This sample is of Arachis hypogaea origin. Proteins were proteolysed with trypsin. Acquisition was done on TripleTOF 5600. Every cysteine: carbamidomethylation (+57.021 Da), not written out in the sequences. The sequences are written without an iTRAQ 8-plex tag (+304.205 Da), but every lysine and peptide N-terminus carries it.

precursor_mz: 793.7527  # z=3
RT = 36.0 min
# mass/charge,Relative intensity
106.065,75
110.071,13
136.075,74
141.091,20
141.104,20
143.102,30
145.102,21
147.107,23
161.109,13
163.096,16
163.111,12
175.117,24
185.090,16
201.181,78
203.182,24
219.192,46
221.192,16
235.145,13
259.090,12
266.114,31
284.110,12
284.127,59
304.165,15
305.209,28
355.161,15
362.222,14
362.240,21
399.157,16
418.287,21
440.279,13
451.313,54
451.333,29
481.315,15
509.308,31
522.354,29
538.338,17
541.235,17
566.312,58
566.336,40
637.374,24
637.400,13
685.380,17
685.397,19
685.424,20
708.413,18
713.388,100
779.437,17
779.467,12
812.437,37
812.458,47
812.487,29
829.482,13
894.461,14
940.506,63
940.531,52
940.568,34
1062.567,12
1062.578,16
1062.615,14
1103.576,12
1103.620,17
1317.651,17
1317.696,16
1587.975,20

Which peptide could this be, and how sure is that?
- GFGFVQYVDPADAADAK (confident, 99%)

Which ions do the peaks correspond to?
713.388 (b4) | 136.075 (Imm-Y) | 451.313 (y1) | 940.531 (b6) | 812.458 (b5) | 509.308 (b2) | 522.354 (y2) | 637.374 (y3) | 362.240 (b1) | 685.397 (a4) | 708.413 (y4) | 538.338 (a3) | 1317.696 (b9) | 1062.578 (y8) | 304.165 (int. GFV) | 481.315 (a2) | 355.161 (int. PADA) | 1103.576 (b7) | 779.467 (y5)